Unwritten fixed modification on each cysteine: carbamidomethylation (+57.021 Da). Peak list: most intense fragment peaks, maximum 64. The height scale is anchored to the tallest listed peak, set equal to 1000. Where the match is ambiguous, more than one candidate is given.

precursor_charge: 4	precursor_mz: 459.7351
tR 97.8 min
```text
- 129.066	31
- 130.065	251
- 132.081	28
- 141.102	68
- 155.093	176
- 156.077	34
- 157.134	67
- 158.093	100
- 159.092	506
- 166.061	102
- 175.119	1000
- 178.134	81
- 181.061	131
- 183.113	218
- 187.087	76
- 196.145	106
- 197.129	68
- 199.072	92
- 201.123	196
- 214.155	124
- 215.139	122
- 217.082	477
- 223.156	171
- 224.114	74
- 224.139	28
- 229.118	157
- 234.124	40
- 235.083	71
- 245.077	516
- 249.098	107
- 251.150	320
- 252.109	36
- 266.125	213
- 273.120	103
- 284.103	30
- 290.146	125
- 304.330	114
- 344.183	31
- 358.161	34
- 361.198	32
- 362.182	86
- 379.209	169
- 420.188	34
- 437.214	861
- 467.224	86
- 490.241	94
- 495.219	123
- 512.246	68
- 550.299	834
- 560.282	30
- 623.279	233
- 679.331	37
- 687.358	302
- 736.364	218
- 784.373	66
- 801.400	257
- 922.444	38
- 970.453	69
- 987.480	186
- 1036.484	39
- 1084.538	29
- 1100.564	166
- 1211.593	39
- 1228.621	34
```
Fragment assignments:
mz,ion
175.12,y1
290.15,y2
437.21,y3
550.30,y4
687.36,y5
344.18,y5++
801.40,y6
987.48,y7
1100.56,y8
1228.62,y9
229.12,b2
358.16,b3
736.36,b6
158.09,y1-NH3
273.12,y2-NH3
420.19,y3-NH3
784.37,y6-NH3
970.45,y7-NH3
1211.59,y9-NH3
201.12,a2
217.08,int DE-CO
223.16,int LH-CO
224.11,int NH-CO
245.08,int DE
251.15,int LH
252.11,int NH
266.13,int HQ
379.21,int LHQ
495.22,int DELH
159.09,Imm-W
Proposed sequence: LDELHQLWNHLFDR (confidence 0.99)
Mass error: -0.1 ppm
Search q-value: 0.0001
Observed mass: 1834.911 Da

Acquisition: For digestion, trypsin was used. Note that the instrument was Q Exactive.